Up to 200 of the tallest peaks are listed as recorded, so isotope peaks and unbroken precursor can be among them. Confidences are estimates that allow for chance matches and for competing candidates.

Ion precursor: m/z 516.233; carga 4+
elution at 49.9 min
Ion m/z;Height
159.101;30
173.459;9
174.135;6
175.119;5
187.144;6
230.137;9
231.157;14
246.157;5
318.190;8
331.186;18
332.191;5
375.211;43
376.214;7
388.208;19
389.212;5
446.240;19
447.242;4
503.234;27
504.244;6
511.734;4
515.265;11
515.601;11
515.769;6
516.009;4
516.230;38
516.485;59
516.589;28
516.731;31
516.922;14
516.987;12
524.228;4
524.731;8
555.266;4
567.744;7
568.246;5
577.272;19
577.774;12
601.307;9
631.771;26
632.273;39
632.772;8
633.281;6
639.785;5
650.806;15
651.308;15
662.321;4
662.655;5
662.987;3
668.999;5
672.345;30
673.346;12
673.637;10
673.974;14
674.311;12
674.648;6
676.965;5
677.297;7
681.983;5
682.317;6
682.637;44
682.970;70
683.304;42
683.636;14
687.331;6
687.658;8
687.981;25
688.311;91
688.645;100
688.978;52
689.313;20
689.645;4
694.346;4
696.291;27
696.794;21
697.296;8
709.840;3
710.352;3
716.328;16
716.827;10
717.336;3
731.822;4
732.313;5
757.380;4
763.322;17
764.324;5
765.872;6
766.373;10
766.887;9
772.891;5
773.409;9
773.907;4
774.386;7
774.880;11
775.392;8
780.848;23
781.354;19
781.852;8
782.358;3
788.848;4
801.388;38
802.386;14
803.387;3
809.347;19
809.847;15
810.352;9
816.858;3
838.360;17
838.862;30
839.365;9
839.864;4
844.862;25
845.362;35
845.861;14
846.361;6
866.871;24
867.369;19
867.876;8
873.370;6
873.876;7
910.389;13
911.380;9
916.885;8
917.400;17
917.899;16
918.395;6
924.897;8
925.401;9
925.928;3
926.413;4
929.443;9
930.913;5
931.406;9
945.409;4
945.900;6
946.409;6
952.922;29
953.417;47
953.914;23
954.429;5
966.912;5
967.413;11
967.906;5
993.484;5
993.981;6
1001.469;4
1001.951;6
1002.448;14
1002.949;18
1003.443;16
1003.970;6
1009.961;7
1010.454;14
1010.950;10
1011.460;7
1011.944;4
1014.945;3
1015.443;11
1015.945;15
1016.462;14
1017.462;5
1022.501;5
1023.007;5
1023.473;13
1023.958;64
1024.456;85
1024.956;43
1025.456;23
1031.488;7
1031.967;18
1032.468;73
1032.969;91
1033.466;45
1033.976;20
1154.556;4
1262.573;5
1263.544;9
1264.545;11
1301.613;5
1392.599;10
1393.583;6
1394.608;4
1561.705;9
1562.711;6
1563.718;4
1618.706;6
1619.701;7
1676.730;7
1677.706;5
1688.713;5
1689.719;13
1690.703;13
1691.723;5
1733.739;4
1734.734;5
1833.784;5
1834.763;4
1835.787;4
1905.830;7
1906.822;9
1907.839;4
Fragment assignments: y1 +R at 175.119, y2 +A at 246.157, z1 +R at 159.101, z2 +A at 230.137, z3 +T at 331.186, z4 +G at 388.208, z5 +D at 503.234, z6 +E at 632.273, z7 +M at 763.322, z8 +F at 910.389, z9 2+ +H at 524.228, z10 2+ +S at 567.744, z11 2+ +Q at 631.771, z12 2+ +E at 696.291, z13 2+ +A at 731.822, z15 +EP at 1688.713, z15 2+ at 844.862, z16 2+ +G at 873.370, z17 2+ +S at 916.885, z18 2+ +G at 945.409, c1 +R at 174.135, c2 +G at 231.157, c3 +S at 318.190, c4 +G at 375.211, c6 +EP at 601.307, c8 +AE at 801.388, c9 +Q at 929.443, c11 2+ +SH at 577.272, c12 2+ +F at 650.806, c13 2+ +M at 716.328, c14 2+ +E at 780.848, c15 2+ +D at 838.360, c16 2+ +G at 866.871, c17 +T at 1833.784, c17 2+ at 917.400, c18 2+ +A at 952.922, z3+H at 332.191, z4+H at 389.212, z5+H at 504.244, z6+H at 633.281, z7+H at 764.324, z11+H at 1263.544, z15+H at 1689.719, precursor 4+ at 516.230, c4 13C at 376.214, precursor 4+ 13C at 516.485, precursor 4+ 13C2 at 516.731, z10 2+ 13C at 568.246, c11 2+ 13C at 577.774, c12 2+ 13C at 651.308, z12 2+ 13C at 696.794, z12 2+ 13C2 at 697.296, c13 2+ 13C at 716.827, c14 2+ 13C at 781.354, c14 2+ 13C2 at 781.852, c14 2+ 13C3 at 782.358, c8 13C at 802.386, c8 13C2 at 803.387, c15 2+ 13C at 838.862, c15 2+ 13C2 at 839.365, c15 2+ 13C3 at 839.864, z15 2+ 13C at 845.362, z15 2+ 13C2 at 845.861, z15 2+ 13C3 at 846.361, c16 2+ 13C at 867.369, c16 2+ 13C2 at 867.876, z16 2+ 13C at 873.876, c17 2+ 13C at 917.899, c17 2+ 13C2 at 918.395, c18 2+ 13C at 953.417, c18 2+ 13C2 at 953.914, z11+H 13C at 1264.545
Interpretation: RGSGEPAEQSHFMEDGTAR
Conf.: 99%
PTMs: none
Elemental formula: C83H128N28O32S
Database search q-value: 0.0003
From protein: Caskin-1 (Caskin1, Q6P9K8)
Protein positions: 1081-1099
Precursor neutral mass: 2060.903 Da

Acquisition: The biological material was derived from Mus musculus. Conditions of this sample: run type: fraction series; strain: C57BL/6; material: cerebellum; extract: synaptosome fraction; treatment: DSSO cross-linking; fraction: SCX fraction 19. Digestion of the proteins employed trypsin. How were the spectra acquired? On LTQ Orbitrap Elite, using ETD.